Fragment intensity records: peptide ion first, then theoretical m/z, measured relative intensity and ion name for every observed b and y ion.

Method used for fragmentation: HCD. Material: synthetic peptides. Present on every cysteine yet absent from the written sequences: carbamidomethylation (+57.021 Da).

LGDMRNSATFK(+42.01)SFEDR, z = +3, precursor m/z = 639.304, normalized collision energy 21
171.113;300 "b2"
175.119;400 "y1"
286.140;300 "b3"
290.146;700 "y2"
327.148;200 "y5(2+)"
387.682;200 "b7(2+)"
412.201;1700 "y6(2+)"
419.188;1000 "y3"
423.200;600 "b8(2+)"
473.724;1200 "b9(2+)"
485.735;2800 "y7(2+)"
536.259;1700 "y8(2+)"
547.258;500 "b10(2+)"
566.257;2400 "y4"
571.777;200 "y9(2+)"
632.311;4099 "b11(2+)"
653.289;10000 "y5"
675.827;1300 "b12(2+)"
687.324;100 "b6"
749.361;200 "b13(2+)"
750.365;200 "y12(2+)"
774.356;200 "b7"
813.883;300 "b14(2+)"
815.886;700 "y13(2+)"
823.394;3999 "y6"
845.393;1899 "b8"
871.396;200 "b15(2+)"
873.399;1100 "y14(2+)"
901.910;2000 "y15(2+)"
946.441;1899 "b9"
970.463;2100 "y7"
1071.510;1100 "y8"
1093.510;1200 "b10"
1263.615;200 "b11"

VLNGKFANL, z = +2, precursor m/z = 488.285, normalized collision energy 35
132.102;2500 "y1"
213.160;7598 "b2"
246.145;1801 "y2"
317.182;300 "y3"
327.203;700 "b3"
384.224;400 "b4"
464.250;900 "y4"
512.319;400 "b5"
592.345;1801 "y5"
649.367;4600 "y6"
659.388;900 "b6"
730.425;900 "b7"
763.410;10000 "y7"
844.468;600 "b8"
876.494;1899 "y8"

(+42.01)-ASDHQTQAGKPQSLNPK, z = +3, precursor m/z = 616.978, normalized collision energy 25
147.113;600 "y1"
244.166;8799 "y2"
358.208;800 "y3"
392.222;4900 "y7(2+)"
405.672;300 "b7(2+)"
441.191;500 "b8(2+)"
453.173;1500 "b4"
456.269;600 "y8(2+)"
484.780;800 "y9(2+)"
520.298;800 "y10(2+)"
533.749;300 "b10(2+)"
558.325;900 "y5"
581.231;1600 "b5"
584.328;400 "y11(2+)"
634.852;2000 "y12(2+)"
646.305;400 "b12(2+)"
682.279;1000 "b6"
698.881;1300 "y13(2+)"
746.363;1200 "b14(2+)"
767.410;1600 "y14(2+)"
783.436;10000 "y7"
803.384;7202 "b15(2+)"
810.338;2300 "b7"
824.924;400 "y15(2+)"
851.911;400 "b16(2+)"
868.440;800 "y16(2+)"
881.375;3899 "b8"
938.396;4199 "b9"
968.552;500 "y9"
1039.589;500 "y10"
1066.491;1500 "b10"

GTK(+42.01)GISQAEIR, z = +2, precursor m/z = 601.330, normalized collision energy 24
159.076;300 "b2"
175.119;900 "y1"
288.203;1200 "y2"
329.182;1500 "b3"
386.203;1801 "b4"
417.246;1500 "y3"
488.283;1700 "y4"
499.287;2100 "b5"
522.296;8599 "y9(2+)"
572.820;700 "y10(2+)"
586.320;400 "b6"
616.341;1500 "y5"
703.373;10000 "y6"
714.378;200 "b7"
785.415;300 "b8"
816.457;2000 "y7"
873.479;10000 "y8"
914.458;300 "b9"
1027.542;300 "b10"
1043.584;900 "y9"

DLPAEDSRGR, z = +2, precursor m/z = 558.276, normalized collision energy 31
444.220;8999 "y8(2+)"
475.274;1000 "y4"
500.762;10000 "y9(2+)"
887.433;667 "y8"

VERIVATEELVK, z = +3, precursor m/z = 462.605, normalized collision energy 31
147.113;10000 "y1"
193.113;500 "b3(2+)"
229.118;1300 "b2"
246.181;4600 "y2"
249.655;2000 "b4(2+)"
299.190;1000 "b5(2+)"
334.708;600 "b6(2+)"
359.265;2100 "y3"
359.703;1300 "y6(2+)"
385.219;5200 "b3"
449.753;300 "b8(2+)"
488.308;5000 "y4"
498.303;9102 "b4"
579.348;3201 "y10(2+)"
597.372;7100 "b5"
617.350;6001 "y5"
620.351;800 "b11(2+)"
643.869;8599 "y11(2+)"
668.409;5200 "b6"
718.398;7300 "y6"
769.457;700 "b7"
789.435;5898 "y7"
888.504;400 "y8"
898.499;500 "b8"
1027.542;700 "b9"
1140.626;500 "b10"

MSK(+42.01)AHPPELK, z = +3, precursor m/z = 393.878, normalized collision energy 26
147.113;2100 "y1"
219.080;400 "b2"
260.197;2500 "y2"
292.176;1899 "y5(2+)"
360.706;400 "y6(2+)"
389.185;200 "b3"
389.239;500 "y3"
396.224;400 "y7(2+)"
460.222;200 "b4"
460.718;200 "b8(2+)"
481.277;1600 "y8(2+)"
486.292;1200 "y4"
524.793;10000 "y9(2+)"
583.345;5801 "y5"
597.281;400 "b5"
720.404;900 "y6"
791.441;1100 "y7"

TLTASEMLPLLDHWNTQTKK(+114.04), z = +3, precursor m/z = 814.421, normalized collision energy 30
215.139;4700 "b2"
261.156;1500 "y1"
316.187;1200 "b3"
387.224;300 "b4"
389.251;900 "y2"
490.298;800 "y3"
578.797;400 "y8(2+)"
618.357;400 "y4"
692.852;400 "y10(2+)"
797.920;10000 "y12(2+)"
833.448;900 "y6"
854.462;2700 "y13(2+)"
912.453;400 "b16(2+)"
919.983;3000 "y14(2+)"
976.483;400 "b17(2+)"
984.504;1899 "y15(2+)"
1019.527;1500 "y7"
1028.020;6099 "y16(2+)"
1063.539;3101 "y17(2+)"
1114.062;5498 "y18(2+)"
1156.586;900 "y8"
1271.613;900 "y9"

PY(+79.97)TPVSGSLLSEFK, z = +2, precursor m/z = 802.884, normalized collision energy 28
147.113;1200 "y1"
294.181;2700 "y2"
341.090;6699 "b2"
423.224;300 "y3"
442.137;8799 "b3"
510.256;2200 "y4"
582.319;300 "y11(2+)"
623.340;300 "y5"
632.843;300 "y12(2+)"
638.259;3000 "b5"
725.291;400 "b6"
823.456;300 "y7"
869.344;500 "b8"
880.477;1700 "y8"
967.509;4399 "y9"
982.428;400 "b9"
1066.578;800 "y10"
1095.512;500 "b10"
1163.631;10000 "y11"
1264.678;3999 "y12"
1507.708;900 "y13"

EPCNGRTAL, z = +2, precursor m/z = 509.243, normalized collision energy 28
132.102;5601 "y1"
203.139;2200 "y2"
227.103;400 "b2"
304.187;500 "y3"
387.133;300 "b3"
396.195;4600 "y7(2+)"
444.721;4299 "y8(2+)"
460.288;1500 "y4"
517.309;10000 "y5"
631.352;9502 "y6"
791.383;7300 "y7"
886.384;300 "b8"
888.436;400 "y8"